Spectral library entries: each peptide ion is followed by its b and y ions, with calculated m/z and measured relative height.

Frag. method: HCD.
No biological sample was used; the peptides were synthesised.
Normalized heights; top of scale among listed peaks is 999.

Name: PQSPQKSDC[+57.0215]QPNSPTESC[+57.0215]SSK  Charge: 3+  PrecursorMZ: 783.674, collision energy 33
  [226.119:864] [b_2]
  [313.151:730] [b_3]
  [538.262:197] [b_5]
  [568.240:357] [y_5]
  [597.259:196] [y_11 2+]
  [697.282:164] [y_6]
  [895.383:999] [y_8]
  [982.415:517] [y_9]
  [1018.936:248] [y_18 2+]
  [1062.452:217] [y_19 2+]
  [1156.505:442] [b_10]
  [1193.510:779] [y_11]

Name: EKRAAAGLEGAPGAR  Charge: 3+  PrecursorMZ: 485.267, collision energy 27
  [175.119:30] [y_1]
  [200.619:349] [y_4 2+]
  [236.137:32] [y_5 2+]
  [303.178:66] [y_3]
  [329.169:30] [y_7 2+]
  [342.693:36] [b_7 2+]
  [399.235:191] [b_8 2+]
  [400.230:881] [y_4]
  [463.756:306] [b_9 2+]
  [471.267:144] [y_5]
  [485.259:842] [y_11 2+]
  [492.267:290] [b_10 2+]
  [527.786:207] [b_11 2+]
  [528.289:999] [y_6]
  [556.320:28] [b_5]
  [598.828:197] [y_13 2+]
  [627.357:78] [b_6]
  [657.331:454] [y_7]
  [684.379:135] [b_7]
  [797.463:218] [b_8]
  [827.437:32] [y_9]
  [926.505:41] [b_9]
  [983.527:30] [b_10]
  [1054.564:72] [b_11]

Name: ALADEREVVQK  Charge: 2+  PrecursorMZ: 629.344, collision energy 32
  [147.113:332] [y_1]
  [185.128:357] [b_2]
  [256.166:46] [b_3]
  [275.171:227] [y_2]
  [371.193:33] [b_4]
  [374.240:123] [y_3]
  [379.730:9] [y_6 2+]
  [393.193:40] [b_7 2+]
  [442.727:38] [b_8 2+]
  [444.251:305] [y_7 2+]
  [473.308:52] [y_4]
  [492.261:24] [b_9 2+]
  [500.235:10] [b_5]
  [501.764:38] [y_8 2+]
  [537.283:180] [y_9 2+]
  [556.291:10] [b_10 2+]
  [593.825:148] [y_10 2+]
  [602.351:8] [y_5]
  [656.336:34] [b_6]
  [758.452:61] [y_6]
  [785.379:171] [b_7]
  [884.447:492] [b_8]
  [887.495:177] [y_7]
  [983.516:999] [b_9]
  [1002.521:128] [y_8]
  [1073.559:416] [y_9]
  [1111.574:404] [b_10]

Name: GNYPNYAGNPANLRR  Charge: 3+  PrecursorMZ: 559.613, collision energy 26
  [172.072:113] [b_2]
  [175.119:5] [y_1]
  [335.135:52] [b_3]
  [363.722:5] [y_6 2+]
  [420.744:3] [y_7 2+]
  [432.188:2] [b_4]
  [449.254:45] [y_8 2+]
  [484.773:81] [y_9 2+]
  [546.231:1] [b_5]
  [558.347:1] [y_4]
  [566.305:65] [y_10 2+]
  [623.326:139] [y_11 2+]
  [671.852:999] [y_12 2+]
  [709.294:2] [b_6]
  [726.437:2] [y_6]
  [753.384:93] [y_13 2+]
  [780.331:1] [b_7]
  [810.406:1] [y_14 2+]
  [968.538:1] [y_9]

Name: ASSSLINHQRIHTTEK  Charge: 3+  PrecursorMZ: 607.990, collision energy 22
  [147.113:31] [y_1]
  [159.076:165] [b_2]
  [446.225:28] [b_5]
  [506.780:48] [y_8 2+]
  [575.310:54] [y_9 2+]
  [632.331:191] [y_10 2+]
  [688.873:500] [y_11 2+]
  [745.415:279] [y_12 2+]
  [788.931:364] [y_13 2+]
  [832.447:999] [y_14 2+]
  [838.429:205] [b_15 2+]
  [875.963:141] [y_15 2+]

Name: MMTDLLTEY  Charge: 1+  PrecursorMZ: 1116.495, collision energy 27
  [182.081:32] [y_1]
  [263.088:239] [b_2]
  [311.124:81] [y_2]
  [364.136:155] [b_3]
  [412.171:110] [y_3]
  [479.163:770] [b_4]
  [525.255:93] [y_4]
  [592.247:999] [b_5]
  [638.340:36] [y_5]
  [705.331:516] [b_6]
  [806.379:302] [b_7]
  [935.421:175] [b_8]

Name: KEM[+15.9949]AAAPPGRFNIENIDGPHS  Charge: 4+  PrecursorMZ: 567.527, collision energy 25
  [106.050:178] [y_1]
  [243.109:27] [y_2]
  [274.131:157] [b_5 2+]
  [309.649:75] [b_6 2+]
  [313.151:42] [y_6 2+]
  [358.176:47] [b_7 2+]
  [370.172:29] [y_7 2+]
  [397.183:230] [y_4]
  [476.217:119] [b_4]
  [510.257:31] [b_14 3+]
  [512.210:652] [y_5]
  [547.254:188] [b_5]
  [548.272:81] [b_15 3+]
  [550.606:857] [y_15 3+]
  [585.966:75] [b_16 3+]
  [618.292:999] [b_6]
  [625.294:120] [y_6]
  [643.819:325] [b_12 2+]
  [700.361:452] [b_13 2+]
  [739.337:423] [y_7]
  [764.882:358] [b_14 2+]
  [776.879:821] [y_14 2+]
  [821.904:629] [b_15 2+]
  [825.405:389] [y_15 2+]
  [878.446:42] [b_16 2+]

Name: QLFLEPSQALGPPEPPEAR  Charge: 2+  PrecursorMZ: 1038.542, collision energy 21
  [175.119:87] [y_1]
  [242.150:107] [b_2]
  [246.156:54] [y_2]
  [389.218:225] [b_3]
  [472.251:28] [y_4]
  [502.302:161] [b_4]
  [569.304:776] [y_5]
  [631.345:658] [b_5]
  [723.373:253] [y_14 2+]
  [728.398:14] [b_6]
  [787.894:80] [y_15 2+]
  [795.400:36] [y_7]
  [815.430:23] [b_7]
  [844.436:62] [y_16 2+]
  [892.452:608] [y_8]
  [917.970:155] [y_17 2+]
  [943.488:79] [b_8]
  [949.474:621] [y_9]
  [974.512:23] [y_18 2+]
  [1014.525:104] [b_9]
  [1062.558:173] [y_10]
  [1127.609:233] [b_10]
  [1133.595:126] [y_11]
  [1184.631:245] [b_11]
  [1261.654:33] [y_12]
  [1281.684:12] [b_12]
  [1348.686:27] [y_13]
  [1445.738:999] [y_14]
  [1507.779:189] [b_14]
  [1574.781:154] [y_15]
  [1687.865:70] [y_16]
  [1834.933:24] [y_17]
  [1901.964:15] [b_18]

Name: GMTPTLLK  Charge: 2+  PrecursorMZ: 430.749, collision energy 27
  [147.113:221] [y_1]
  [189.069:360] [b_2]
  [260.197:129] [y_2]
  [286.194:216] [y_5 2+]
  [290.117:183] [b_3]
  [336.718:226] [y_6 2+]
  [373.281:84] [y_3]
  [402.238:17] [y_7 2+]
  [474.329:133] [y_4]
  [571.381:999] [y_5]
  [672.429:922] [y_6]
  [714.385:5] [b_7]

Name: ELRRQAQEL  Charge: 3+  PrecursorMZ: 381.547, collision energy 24
  [132.102:126] [y_1]
  [243.134:58] [b_2]
  [261.145:4] [y_2]
  [342.201:6] [b_5 2+]
  [377.720:40] [b_6 2+]
  [441.749:480] [b_7 2+]
  [450.754:6] [y_7 2+]
  [506.270:999] [b_8 2+]

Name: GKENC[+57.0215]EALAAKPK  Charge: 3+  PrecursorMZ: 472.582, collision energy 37
  [147.113:176] [y_1]
  [186.124:203] [b_2]
  [244.166:999] [y_2]
  [257.671:55] [y_5 2+]
  [314.213:39] [y_6 2+]
  [315.166:52] [b_3]
  [372.261:188] [y_3]
  [429.209:98] [b_4]
  [443.298:280] [y_4]
  [514.335:769] [y_5]
  [589.240:122] [b_5]
  [627.419:303] [y_6]
  [698.456:102] [y_7]
  [718.282:157] [b_6]
  [789.320:255] [b_7]
  [902.404:61] [b_8]

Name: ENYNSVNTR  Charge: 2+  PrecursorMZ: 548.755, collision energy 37
  [175.119:300] [y_1]
  [244.093:309] [b_2]
  [276.167:184] [y_2]
  [390.210:749] [y_3]
  [407.156:22] [b_3]
  [489.278:425] [y_4]
  [576.310:999] [y_5]
  [690.353:963] [y_6]
  [853.416:708] [y_7]
  [967.459:55] [y_8]

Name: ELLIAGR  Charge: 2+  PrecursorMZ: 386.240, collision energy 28
  [175.119:97] [y_1]
  [208.634:42] [y_4 2+]
  [232.140:172] [y_2]
  [243.134:209] [b_2]
  [265.176:34] [y_5 2+]
  [303.178:999] [y_3]
  [321.719:2] [y_6 2+]
  [356.218:34] [b_3]
  [416.262:821] [y_4]
  [469.302:2] [b_4]
  [529.346:707] [y_5]
  [642.430:22] [y_6]

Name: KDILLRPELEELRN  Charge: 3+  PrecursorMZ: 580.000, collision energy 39
  [133.061:58] [y_1]
  [244.129:102] [b_2]
  [289.162:21] [y_2]
  [357.213:46] [b_3]
  [402.246:315] [y_3]
  [470.297:12] [b_4]
  [500.259:37] [y_8 2+]
  [531.289:83] [y_4]
  [578.309:67] [y_9 2+]
  [583.381:18] [b_5]
  [604.356:15] [b_10 2+]
  [634.852:246] [y_10 2+]
  [660.331:51] [y_5]
  [691.394:430] [y_11 2+]
  [725.419:18] [b_12 2+]
  [747.936:689] [y_12 2+]
  [773.415:100] [y_6]
  [805.449:999] [y_13 2+]
  [902.458:19] [y_7]
  [965.578:16] [b_8]
  [999.511:314] [y_8]